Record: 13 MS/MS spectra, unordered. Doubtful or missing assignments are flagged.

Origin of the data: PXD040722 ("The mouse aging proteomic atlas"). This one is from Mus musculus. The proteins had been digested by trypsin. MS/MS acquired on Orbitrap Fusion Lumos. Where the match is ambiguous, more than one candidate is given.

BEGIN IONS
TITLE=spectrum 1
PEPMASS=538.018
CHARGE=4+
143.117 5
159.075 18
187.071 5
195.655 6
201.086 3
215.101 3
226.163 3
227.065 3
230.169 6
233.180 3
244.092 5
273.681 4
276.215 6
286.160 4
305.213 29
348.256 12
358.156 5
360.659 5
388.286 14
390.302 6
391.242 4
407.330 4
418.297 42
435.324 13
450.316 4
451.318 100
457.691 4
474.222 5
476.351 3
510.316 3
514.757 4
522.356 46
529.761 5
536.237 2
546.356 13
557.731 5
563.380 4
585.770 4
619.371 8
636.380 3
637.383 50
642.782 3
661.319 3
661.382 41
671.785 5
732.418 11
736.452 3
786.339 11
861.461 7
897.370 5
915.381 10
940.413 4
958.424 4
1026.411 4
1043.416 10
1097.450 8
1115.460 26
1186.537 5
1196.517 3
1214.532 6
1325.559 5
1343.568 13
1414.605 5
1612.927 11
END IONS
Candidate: no peptide assigned
Precursor neutral mass: 2148.043 Da

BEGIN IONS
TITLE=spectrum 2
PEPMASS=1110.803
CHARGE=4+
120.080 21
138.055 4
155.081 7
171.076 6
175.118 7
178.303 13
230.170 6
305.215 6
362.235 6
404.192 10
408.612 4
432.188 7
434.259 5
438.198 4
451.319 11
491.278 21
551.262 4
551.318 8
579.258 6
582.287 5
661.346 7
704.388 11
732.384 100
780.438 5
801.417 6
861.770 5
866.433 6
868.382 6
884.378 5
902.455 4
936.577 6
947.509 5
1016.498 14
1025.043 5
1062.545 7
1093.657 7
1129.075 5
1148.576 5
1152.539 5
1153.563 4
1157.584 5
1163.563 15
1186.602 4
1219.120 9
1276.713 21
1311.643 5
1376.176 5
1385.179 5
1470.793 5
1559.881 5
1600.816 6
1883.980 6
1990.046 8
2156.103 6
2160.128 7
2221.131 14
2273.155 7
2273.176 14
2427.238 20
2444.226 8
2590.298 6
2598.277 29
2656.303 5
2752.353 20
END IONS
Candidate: unknown
Precursor neutral mass: 4439.183 Da

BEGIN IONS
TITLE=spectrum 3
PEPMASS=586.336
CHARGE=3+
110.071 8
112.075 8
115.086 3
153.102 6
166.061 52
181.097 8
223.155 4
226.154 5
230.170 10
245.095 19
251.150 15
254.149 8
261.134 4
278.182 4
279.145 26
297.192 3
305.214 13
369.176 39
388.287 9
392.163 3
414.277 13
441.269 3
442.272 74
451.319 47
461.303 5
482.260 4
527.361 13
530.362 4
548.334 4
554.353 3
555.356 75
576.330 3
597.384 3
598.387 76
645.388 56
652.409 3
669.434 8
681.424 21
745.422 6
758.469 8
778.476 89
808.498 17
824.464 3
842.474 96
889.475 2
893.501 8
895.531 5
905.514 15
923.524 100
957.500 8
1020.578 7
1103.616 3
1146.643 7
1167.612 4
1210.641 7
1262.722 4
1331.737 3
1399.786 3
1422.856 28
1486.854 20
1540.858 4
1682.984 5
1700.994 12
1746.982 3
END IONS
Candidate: unknown
Precursor neutral mass: 1755.986 Da

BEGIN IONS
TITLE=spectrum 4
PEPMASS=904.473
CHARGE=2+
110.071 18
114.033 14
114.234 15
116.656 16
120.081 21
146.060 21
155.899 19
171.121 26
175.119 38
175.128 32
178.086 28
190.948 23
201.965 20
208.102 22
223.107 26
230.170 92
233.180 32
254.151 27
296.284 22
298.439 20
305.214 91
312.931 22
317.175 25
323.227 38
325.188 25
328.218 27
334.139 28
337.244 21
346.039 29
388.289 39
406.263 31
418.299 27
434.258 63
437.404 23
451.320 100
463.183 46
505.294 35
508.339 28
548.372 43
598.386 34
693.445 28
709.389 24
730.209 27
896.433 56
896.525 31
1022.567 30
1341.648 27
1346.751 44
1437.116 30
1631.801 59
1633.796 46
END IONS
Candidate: not identified
Precursor neutral mass: 1806.931 Da

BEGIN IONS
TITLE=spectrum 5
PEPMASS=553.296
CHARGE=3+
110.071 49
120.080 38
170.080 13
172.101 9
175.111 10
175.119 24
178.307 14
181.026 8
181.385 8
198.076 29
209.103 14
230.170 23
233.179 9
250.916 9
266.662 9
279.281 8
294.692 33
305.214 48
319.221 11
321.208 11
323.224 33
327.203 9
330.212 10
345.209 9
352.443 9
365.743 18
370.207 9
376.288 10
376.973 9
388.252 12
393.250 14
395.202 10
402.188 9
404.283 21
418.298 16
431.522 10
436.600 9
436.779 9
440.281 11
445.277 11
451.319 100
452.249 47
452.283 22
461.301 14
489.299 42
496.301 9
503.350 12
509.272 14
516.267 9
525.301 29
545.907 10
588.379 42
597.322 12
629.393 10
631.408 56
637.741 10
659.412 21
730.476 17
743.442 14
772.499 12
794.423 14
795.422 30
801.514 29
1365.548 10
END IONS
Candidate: not identified
Precursor neutral mass: 1656.866 Da

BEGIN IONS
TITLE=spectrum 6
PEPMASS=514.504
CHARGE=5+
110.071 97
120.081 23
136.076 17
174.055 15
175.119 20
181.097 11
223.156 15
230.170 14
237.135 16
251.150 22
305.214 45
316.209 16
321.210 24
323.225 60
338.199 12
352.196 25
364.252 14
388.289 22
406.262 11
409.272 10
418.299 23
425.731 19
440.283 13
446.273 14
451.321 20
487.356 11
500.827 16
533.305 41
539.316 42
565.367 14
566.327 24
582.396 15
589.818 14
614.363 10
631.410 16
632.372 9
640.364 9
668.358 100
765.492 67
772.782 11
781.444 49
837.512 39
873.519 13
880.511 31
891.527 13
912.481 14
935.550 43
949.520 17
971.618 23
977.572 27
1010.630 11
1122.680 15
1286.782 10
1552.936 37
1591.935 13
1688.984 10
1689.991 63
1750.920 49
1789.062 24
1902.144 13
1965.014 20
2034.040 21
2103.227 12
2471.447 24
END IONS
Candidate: no reliable match
Precursor neutral mass: 2567.484 Da

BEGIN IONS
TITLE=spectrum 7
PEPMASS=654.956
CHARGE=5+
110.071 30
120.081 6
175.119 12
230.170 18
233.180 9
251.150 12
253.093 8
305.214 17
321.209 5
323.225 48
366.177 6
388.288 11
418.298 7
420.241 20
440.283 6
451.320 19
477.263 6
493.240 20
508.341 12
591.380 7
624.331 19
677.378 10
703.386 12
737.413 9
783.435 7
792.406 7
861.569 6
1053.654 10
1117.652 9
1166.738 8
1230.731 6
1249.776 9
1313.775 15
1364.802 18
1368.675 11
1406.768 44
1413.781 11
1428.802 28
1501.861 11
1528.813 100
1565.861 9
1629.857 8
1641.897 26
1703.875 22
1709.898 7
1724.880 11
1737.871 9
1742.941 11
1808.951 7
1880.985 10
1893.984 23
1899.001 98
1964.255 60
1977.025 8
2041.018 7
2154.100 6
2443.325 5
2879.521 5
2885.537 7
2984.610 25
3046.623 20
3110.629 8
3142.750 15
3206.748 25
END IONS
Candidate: unknown
Precursor neutral mass: 3269.744 Da

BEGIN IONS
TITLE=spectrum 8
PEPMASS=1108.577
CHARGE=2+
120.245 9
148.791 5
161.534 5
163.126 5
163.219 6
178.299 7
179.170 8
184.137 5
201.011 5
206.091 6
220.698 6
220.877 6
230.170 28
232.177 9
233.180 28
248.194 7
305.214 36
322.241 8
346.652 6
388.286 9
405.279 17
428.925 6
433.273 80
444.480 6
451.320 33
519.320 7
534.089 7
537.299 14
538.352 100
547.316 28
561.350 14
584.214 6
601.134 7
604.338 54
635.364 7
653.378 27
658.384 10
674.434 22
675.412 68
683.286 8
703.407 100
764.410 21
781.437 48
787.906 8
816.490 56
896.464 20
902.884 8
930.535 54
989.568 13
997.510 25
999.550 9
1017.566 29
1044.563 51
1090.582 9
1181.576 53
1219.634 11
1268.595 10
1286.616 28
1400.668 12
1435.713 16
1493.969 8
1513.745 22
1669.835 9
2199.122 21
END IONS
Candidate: unidentified
Precursor neutral mass: 2215.139 Da

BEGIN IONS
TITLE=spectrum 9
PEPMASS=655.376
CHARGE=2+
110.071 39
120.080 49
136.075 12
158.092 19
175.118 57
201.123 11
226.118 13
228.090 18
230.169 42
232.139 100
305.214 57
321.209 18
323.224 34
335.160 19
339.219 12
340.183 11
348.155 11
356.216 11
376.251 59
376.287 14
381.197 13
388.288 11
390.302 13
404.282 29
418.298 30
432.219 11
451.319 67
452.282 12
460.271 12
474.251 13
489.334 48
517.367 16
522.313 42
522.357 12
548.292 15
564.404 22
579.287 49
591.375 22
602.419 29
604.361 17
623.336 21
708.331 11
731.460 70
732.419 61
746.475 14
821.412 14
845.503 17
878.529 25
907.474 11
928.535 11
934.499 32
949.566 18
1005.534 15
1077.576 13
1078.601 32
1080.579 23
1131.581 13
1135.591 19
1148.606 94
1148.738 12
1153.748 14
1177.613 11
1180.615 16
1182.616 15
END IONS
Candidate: unidentified
Precursor neutral mass: 1308.737 Da

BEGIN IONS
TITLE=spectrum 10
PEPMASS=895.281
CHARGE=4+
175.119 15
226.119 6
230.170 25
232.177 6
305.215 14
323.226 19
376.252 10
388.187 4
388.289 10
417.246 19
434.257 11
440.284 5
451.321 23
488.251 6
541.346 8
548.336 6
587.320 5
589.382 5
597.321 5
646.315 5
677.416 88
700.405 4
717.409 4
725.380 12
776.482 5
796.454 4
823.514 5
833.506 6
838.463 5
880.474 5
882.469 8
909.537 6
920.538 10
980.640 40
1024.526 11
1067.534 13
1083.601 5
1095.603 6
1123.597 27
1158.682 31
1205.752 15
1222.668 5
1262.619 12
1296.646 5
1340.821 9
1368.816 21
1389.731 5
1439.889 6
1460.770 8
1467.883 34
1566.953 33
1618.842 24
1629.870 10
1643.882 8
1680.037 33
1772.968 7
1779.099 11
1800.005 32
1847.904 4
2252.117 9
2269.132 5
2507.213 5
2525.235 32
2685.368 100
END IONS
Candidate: no reliable match
Precursor neutral mass: 3577.095 Da

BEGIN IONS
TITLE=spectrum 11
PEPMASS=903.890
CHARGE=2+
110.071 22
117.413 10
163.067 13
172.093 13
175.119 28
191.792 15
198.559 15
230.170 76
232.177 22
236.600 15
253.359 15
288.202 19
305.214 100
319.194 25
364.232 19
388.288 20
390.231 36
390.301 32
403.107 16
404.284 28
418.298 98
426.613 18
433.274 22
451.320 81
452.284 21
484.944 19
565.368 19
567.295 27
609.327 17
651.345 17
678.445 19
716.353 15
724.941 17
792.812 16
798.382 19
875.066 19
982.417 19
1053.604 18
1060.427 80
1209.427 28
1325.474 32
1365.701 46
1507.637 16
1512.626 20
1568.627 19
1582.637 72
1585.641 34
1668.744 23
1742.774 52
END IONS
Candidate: [+304.2071]-LC[+45.9877]TC[+45.9877]QDC[+45.9877]M[+15.9949]K[+304.2071] - 60%
Precursor neutral mass: 1805.765 Da
Ions assigned:
305.214,intact tag
390.301,a1
418.298,b1
451.320,y1
567.295,b2
798.382,y4-CH4SO
1060.427,b6
1209.427,b7
1325.474,y8-CH4SO

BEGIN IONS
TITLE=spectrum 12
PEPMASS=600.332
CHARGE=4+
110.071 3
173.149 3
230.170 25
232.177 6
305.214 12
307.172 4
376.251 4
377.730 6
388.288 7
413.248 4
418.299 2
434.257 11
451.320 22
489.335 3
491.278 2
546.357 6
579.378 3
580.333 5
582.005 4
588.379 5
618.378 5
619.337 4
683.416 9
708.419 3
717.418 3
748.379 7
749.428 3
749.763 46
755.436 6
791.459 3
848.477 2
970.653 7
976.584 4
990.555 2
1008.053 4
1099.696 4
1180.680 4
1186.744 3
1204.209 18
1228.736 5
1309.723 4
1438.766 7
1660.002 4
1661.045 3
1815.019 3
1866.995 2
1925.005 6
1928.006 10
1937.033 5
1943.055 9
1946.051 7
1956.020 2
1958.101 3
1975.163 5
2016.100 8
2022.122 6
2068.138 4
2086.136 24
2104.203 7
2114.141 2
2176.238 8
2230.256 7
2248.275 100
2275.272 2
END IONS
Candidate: no peptide assigned
Precursor neutral mass: 2397.299 Da

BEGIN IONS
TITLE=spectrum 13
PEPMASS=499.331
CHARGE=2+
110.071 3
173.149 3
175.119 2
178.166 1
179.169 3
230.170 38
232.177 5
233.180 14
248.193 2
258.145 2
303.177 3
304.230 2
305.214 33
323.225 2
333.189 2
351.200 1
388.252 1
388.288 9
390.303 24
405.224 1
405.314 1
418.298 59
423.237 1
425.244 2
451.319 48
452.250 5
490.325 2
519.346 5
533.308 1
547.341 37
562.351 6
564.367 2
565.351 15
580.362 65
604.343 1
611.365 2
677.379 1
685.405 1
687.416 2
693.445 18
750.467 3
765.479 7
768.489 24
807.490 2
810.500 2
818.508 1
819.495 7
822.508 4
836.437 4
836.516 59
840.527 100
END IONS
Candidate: no confident match
Precursor neutral mass: 996.647 Da